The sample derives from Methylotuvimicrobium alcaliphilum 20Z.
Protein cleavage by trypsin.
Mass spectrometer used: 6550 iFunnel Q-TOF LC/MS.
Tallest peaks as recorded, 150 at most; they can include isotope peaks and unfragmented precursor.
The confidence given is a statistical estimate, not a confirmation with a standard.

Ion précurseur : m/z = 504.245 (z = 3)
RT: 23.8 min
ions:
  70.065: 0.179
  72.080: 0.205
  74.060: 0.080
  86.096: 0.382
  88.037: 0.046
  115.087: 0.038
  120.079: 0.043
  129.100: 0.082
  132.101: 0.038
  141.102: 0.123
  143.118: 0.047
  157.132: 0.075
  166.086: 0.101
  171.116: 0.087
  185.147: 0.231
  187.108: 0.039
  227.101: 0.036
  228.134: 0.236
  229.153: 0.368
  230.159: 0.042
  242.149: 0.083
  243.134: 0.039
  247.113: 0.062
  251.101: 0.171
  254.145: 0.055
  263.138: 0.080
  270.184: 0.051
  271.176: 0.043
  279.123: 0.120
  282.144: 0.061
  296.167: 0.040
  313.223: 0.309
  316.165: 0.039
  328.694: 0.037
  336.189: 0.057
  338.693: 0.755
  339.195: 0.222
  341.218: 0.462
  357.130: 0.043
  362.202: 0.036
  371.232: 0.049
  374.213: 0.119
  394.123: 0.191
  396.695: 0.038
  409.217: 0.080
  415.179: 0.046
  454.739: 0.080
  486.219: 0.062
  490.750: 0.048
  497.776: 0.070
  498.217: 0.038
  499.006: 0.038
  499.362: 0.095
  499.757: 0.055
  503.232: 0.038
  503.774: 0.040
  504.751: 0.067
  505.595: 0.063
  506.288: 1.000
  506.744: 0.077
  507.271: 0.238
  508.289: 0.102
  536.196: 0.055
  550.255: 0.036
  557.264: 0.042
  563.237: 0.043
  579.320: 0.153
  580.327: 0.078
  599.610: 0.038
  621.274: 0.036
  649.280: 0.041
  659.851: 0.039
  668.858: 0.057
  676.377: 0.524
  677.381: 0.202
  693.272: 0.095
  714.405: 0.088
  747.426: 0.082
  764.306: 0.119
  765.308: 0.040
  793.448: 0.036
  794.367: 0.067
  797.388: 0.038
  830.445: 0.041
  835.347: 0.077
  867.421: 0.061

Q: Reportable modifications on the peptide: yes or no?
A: None to report.

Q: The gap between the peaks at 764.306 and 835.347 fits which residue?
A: Observed 71.041, residue mass 71.037, matched to alanine (A).

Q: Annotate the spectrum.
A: y3 at 409.217, y4 at 508.289, y5 at 579.320, y6 at 676.377, y6^2 at 338.693, y7 at 747.426, y7^2 at 374.213, b3 at 394.123, b6 at 693.272, b7 at 764.306, b8 at 835.347, a2 at 251.101, internal AVA at 242.149, internal DVEA at 415.179, imm(P) at 70.065, imm(V) at 72.080, y6^2 isotope at 339.195, y5 isotope at 580.327, y6 isotope at 677.381, b7 isotope at 765.308

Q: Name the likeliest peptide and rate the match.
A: DYDVEAAAPAVAYR
Confidence: 90%

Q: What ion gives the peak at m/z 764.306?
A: That peak, m/z 764.306, is b7: the first 7 residues (DYDVEAA), charge 1+.

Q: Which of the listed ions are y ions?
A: y3, y4, y5, y6 and y7.

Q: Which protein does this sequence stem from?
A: Thioredoxin peroxidase (tsaA, G4T0M0), residues 114 to 127.

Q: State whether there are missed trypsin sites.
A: Zero.